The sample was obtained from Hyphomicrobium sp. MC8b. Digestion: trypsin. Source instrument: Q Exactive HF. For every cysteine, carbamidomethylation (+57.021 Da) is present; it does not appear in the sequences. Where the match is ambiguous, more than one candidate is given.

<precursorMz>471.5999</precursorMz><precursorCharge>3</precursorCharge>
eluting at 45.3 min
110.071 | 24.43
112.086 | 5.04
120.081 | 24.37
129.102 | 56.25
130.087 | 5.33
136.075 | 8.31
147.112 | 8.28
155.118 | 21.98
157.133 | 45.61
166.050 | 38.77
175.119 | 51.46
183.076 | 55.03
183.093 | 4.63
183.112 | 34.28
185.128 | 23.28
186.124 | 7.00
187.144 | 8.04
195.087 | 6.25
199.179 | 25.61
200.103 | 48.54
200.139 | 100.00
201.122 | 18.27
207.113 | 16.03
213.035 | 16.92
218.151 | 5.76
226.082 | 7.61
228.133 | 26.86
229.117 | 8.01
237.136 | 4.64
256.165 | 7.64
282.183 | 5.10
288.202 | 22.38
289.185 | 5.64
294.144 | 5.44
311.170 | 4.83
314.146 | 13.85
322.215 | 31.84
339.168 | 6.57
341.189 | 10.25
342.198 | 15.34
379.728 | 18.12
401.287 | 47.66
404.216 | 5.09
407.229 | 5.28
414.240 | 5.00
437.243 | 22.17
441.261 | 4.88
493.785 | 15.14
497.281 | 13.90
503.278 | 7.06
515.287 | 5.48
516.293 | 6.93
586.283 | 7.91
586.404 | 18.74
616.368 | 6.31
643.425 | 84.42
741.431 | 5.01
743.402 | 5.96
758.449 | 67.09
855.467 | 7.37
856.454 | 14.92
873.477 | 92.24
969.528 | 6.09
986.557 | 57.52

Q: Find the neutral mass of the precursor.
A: 1411.778 Da, from (m/z − 1.00728) × 3.

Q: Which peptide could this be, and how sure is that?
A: AQNLLDDGGKIIR (confidence 99%)

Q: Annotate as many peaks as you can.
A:
* 112.09 = immonium R-NH3
* 175.12 = y1
* 183.08 = b2-NH3
* 186.12 = internal GK
* 200.10 = b2
* 200.14 = internal NL-CO
* 201.12 = internal LD-CO
* 228.13 = internal NL
* 229.12 = internal LD
* 288.20 = y2
* 314.15 = b3
* 322.22 = y6^2
* 379.73 = y7^2
* 401.29 = y3
* 437.24 = y8^2
* 493.79 = y9^2
* 586.40 = y5
* 643.43 = y6
* 741.43 = y7-NH3
* 758.45 = y7
* 855.47 = y8-H2O
* 856.45 = y8-NH3
* 873.48 = y8
* 969.53 = y9-NH3
* 986.56 = y9

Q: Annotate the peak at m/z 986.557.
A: The peak at m/z 986.557 comes from y9, that is, the last 9 residues (LDDGGKIIR), charge 1+.